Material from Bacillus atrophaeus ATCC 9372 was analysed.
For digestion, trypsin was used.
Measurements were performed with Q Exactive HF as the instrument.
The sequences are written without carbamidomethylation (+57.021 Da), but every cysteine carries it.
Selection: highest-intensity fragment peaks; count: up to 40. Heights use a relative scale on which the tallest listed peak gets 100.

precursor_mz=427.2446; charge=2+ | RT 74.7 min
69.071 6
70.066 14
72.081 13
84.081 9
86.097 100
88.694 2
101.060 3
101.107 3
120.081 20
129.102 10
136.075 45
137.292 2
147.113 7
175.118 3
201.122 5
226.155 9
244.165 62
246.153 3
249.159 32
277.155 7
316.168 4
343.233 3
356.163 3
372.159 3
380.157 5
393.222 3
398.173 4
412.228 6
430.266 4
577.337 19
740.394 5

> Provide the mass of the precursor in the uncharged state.
852.475 Da, i.e. (m/z − 1.00728) × 2.

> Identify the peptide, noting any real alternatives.
1) IYFSVPK (confidence 99%)

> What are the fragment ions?
immonium P at 70.07, immonium V at 72.08, immonium K-NH3 at 84.08, immonium L/I at 86.10, immonium K at 101.11, immonium F at 120.08, y1-H2O at 129.10, immonium Y at 136.08, y1 at 147.11, y2-H2O at 226.16, y2 at 244.17, a2 at 249.16, b2 at 277.16, y3 at 343.23, int YFS at 398.17, y4 at 430.27, y5 at 577.34, y6 at 740.39

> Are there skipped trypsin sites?
None present.

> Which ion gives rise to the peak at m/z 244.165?
m/z 244.165 is y2: the last 2 residues (PK), charge 1+.

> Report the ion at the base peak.
m/z 86.097 is immonium L/I: the immonium ion of leucine or isoleucine.